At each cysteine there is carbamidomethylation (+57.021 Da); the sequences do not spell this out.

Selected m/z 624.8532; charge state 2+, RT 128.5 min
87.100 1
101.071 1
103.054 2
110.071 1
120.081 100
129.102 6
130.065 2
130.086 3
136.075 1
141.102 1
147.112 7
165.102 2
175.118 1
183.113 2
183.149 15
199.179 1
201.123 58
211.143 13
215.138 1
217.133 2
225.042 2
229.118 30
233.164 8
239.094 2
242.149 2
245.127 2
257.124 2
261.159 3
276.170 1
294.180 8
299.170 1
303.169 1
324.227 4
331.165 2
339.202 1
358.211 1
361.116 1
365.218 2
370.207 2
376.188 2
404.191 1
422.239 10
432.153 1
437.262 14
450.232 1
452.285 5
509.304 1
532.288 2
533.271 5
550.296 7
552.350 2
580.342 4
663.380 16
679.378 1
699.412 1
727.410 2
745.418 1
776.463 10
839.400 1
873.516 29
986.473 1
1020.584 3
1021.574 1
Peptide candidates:
1. DLFPLLQGAFK [99%]
Monoisotopic mass: 1247.6914 Da | Precursor mass error: +0.4 ppm | Share of listed intensity explained: 90% | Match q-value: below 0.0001 | Organism: Glycine max | Precursor neutral mass: 1247.692 Da | Residues the ladder does not order: D1-L2
Annotation: [(147.112, "y1"), (294.180, "y2"), (365.218, "y3"), (422.239, "y4"), (550.296, "y5"), (663.380, "y6"), (776.463, "y7"), (873.516, "y8"), (437.262, "y8^2"), (1020.584, "y9"), (229.118, "b2"), (376.188, "b3"), (699.412, "b6"), (129.102, "y1-18"), (130.086, "y1-17"), (276.170, "y2-18"), (533.271, "y5-17"), (201.123, "a2"), (183.149, "internal PL-28"), (211.143, "internal PL"), (217.133, "internal FP-28"), (233.164, "internal LF-28"), (242.149, "internal LQ"), (245.127, "internal FP"), (257.124, "internal QGA"), (261.159, "internal LF"), (299.170, "internal LQG"), (324.227, "internal PLL"), (358.211, "internal LFP"), (370.207, "internal LQGA"), (404.191, "internal QGAF"), (452.285, "internal PLLQ"), (509.304, "internal PLLQG"), (580.342, "internal PLLQGA"), (101.071, "imm Q"), (120.081, "imm F")]

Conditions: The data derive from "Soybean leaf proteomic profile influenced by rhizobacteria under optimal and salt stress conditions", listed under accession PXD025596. The analysed material came from Glycine max. Recorded for this sample: material: leaf; setting: growth chamber, vermiculite; time: 28 days after planting. Digestion of the proteins employed trypsin. Recorded on Q Exactive HF.